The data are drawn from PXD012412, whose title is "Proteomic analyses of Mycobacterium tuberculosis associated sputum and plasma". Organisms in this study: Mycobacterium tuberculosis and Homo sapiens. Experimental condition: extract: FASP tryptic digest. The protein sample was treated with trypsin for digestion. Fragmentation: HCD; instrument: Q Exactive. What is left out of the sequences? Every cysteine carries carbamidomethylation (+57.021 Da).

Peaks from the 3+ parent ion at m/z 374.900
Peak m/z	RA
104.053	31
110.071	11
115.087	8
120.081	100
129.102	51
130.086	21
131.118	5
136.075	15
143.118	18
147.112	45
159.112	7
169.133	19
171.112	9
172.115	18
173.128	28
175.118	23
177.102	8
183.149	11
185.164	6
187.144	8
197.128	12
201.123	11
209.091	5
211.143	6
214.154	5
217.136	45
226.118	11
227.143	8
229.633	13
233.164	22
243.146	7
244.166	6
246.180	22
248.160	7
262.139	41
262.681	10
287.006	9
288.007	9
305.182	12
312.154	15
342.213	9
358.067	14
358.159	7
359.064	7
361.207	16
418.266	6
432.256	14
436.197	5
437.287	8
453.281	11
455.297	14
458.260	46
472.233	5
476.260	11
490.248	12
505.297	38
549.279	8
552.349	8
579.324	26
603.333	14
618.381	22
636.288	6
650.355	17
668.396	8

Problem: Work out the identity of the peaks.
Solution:
y1: 147.112
y2: 262.139
y3: 361.207
y4: 458.260
y4^2: 229.633
y6: 668.396
b4: 455.297
b5: 552.349
y1-18: 129.102
y1-17: 130.086
b4-18: 437.287
int(PVD): 312.154
int(NKV): 342.213

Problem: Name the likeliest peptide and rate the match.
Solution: INKVPLPVDK
Certainty: very strong

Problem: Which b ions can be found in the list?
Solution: b4 and b5.

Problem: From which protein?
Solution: Secretoglobin family 3A member 2 (SCGB3A2, Q96PL1, Homo sapiens), residues 24 to 33.

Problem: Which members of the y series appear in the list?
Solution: y1, y2, y3, y4 and y6.

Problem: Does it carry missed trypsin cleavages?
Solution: Yes; the enzyme missed 1, after K3.